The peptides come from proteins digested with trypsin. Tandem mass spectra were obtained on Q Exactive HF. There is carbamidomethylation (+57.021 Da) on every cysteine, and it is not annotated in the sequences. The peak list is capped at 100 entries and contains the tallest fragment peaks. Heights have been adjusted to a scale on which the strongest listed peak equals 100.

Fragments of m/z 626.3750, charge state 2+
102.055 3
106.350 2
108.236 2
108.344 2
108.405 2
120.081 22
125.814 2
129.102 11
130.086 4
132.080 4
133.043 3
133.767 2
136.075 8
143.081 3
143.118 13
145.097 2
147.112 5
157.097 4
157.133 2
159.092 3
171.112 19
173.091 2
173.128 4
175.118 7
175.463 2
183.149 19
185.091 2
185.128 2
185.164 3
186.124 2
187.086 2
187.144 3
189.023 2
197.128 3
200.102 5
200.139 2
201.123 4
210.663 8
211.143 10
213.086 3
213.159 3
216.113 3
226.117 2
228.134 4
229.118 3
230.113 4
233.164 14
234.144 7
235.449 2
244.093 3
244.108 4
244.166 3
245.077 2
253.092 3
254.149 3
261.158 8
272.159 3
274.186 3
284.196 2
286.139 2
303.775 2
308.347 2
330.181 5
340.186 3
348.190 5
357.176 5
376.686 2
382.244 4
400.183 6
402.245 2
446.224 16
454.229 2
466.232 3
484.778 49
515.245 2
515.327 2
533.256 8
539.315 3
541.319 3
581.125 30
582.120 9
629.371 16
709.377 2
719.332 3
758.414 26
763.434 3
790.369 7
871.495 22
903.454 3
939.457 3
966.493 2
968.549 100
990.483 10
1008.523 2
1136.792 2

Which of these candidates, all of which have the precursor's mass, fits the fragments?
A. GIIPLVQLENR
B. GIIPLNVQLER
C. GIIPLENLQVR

GIIPLENLQVR, candidate C.

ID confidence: 0.99
Explained peaks:
- 175.118: y1
- 274.186: y2
- 402.245: y3
- 515.327: y4
- 629.371: y5
- 758.414: y6
- 871.495: y7
- 968.549: y8
- 484.778: y8++
- 541.319: y9++
- 171.112: b2
- 284.196: b3
- 143.118: a2
- 183.149: internal IP-CO
- 200.139: internal NL-CO
- 211.143: internal IP
- 228.134: internal NL
- 244.093: internal EN
- 340.186: internal PLE
- 357.176: internal LEN
- 454.229: internal PLEN
- 102.055: immonium E
Likely also present: IFSLAWSPDSK [z=2] - y1 147.112, y2 234.144, b2 261.158, b3 348.190, y4 446.224, y5 533.256, y6 719.332, y7 790.369, y8 903.454, y9 990.483